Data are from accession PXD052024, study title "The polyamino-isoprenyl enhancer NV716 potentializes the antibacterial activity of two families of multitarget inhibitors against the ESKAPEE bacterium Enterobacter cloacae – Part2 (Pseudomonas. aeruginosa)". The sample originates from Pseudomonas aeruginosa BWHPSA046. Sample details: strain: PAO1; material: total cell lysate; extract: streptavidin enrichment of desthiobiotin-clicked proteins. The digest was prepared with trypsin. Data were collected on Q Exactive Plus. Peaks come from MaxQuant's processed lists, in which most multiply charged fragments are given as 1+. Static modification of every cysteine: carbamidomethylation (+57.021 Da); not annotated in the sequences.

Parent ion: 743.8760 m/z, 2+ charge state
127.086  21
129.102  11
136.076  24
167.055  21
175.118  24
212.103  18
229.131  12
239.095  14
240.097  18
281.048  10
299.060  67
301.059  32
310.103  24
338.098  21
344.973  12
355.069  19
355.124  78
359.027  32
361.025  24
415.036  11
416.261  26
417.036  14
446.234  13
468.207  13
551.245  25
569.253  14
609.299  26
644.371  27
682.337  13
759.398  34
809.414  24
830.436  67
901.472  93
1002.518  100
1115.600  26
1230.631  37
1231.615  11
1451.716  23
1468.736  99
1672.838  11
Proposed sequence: not identified
Precursor neutral mass: 1485.737 Da